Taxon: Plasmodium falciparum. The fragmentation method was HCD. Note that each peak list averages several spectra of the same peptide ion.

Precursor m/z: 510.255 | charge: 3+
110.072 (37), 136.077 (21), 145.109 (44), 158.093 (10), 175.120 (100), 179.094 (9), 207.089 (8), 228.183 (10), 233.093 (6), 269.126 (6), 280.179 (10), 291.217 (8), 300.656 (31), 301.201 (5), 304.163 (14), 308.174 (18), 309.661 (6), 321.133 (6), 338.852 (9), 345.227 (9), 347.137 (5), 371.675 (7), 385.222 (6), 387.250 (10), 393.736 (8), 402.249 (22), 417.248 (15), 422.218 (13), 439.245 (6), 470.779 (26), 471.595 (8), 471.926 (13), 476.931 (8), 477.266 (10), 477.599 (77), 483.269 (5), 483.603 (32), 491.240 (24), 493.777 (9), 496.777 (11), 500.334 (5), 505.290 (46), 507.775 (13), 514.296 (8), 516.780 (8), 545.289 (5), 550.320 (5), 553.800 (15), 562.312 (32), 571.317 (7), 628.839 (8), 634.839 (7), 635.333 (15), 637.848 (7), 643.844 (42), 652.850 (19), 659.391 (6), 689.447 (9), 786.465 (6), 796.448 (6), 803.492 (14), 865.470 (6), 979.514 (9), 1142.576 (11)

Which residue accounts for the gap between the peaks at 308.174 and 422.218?
Difference 114.044, in line with asparagine (N) (residue mass 114.043).

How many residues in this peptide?
Its length is 9 residues.

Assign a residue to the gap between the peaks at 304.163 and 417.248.
The observed gap, 113.085, agrees with the residue mass of leucine or isoleucine (L/I), 113.084.

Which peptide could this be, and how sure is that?
[iTRAQ4plex]-YNS[Phospho]HNK[iTRAQ4plex]IER
Confidence in the match: near certain, 99%
Other candidates: n/a

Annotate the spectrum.
110.07: immonium H, 136.08: immonium Y, 145.11: whole tag, 158.09: y1-NH3, 175.12: y1, 280.18: a1, 304.16: y2, 308.17: b1, 345.23: y4²⁺, 371.68: b5-H3PO4²⁺, 387.25: internal NK[iTRAQ4plex], 393.74: y5-NH3²⁺, 402.25: y5²⁺, 417.25: y3, 422.22: b2, 470.78: y6²⁺, 477.60: prec-H3PO4³⁺, 491.24: b3-H3PO4, 500.33: internal NK[iTRAQ4plex]I, 505.29: y7-H3PO4²⁺, 507.78: b6-H3PO4²⁺, 562.31: y8-H3PO4²⁺, 628.84: b8-H3PO4²⁺, 689.45: y4, 786.47: y5-NH3, 803.49: y5

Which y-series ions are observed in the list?
y1, y2, y3, y4, y5 and y6.

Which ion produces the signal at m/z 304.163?
The signal at m/z 304.163 corresponds to y2, namely the last 2 residues (ER), charge 1+.

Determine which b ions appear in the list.
b1 and b2.